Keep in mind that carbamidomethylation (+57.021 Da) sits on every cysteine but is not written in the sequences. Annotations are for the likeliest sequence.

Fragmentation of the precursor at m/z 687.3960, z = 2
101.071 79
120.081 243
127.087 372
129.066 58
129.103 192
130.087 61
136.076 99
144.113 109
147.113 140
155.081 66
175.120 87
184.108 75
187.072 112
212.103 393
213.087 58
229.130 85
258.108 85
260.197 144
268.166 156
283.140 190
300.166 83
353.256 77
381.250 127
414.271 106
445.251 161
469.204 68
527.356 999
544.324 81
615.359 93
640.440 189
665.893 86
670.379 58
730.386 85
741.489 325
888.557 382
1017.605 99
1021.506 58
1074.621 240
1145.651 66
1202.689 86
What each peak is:
101.07 internal GA-CO
120.08 immonium F
127.09 internal PG-CO
129.07 internal GA
129.10 y1-H2O
130.09 y1-NH3
144.11 a1
147.11 y1
155.08 internal PG
187.07 internal GE
212.10 b2-NH3
229.13 b2
258.11 internal AGE
260.20 y2
268.17 internal LPG
283.14 b3-NH3
300.17 b3
381.25 internal LPGL
469.20 b5-NH3
527.36 y5
640.44 y6
741.49 y7
888.56 y8
1017.61 y9
1074.62 y10
1145.65 y11
1202.69 y12
Candidate peptides:
1. K[Carbamyl]GAGEFTLPGLLK | medium, 80%
2. [Carbamyl]-KGAGEFTLPGLLK | very low, 5%
Neutral mass: 1372.777 Da

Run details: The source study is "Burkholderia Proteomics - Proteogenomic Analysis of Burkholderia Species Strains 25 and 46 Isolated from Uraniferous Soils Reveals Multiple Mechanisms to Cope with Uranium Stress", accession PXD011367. Sample origin: Burkholderia sp. H5.7(2011). Sample details: strain: SRS-46; genome: SAMN08567954; material: cells; treatment: untreated (no uranium); dose: 0 µM uranium; time: 1 day; medium: 4 M medium with 0.04% yeast extract. Protease: trypsin. Data acquired on Q Exactive.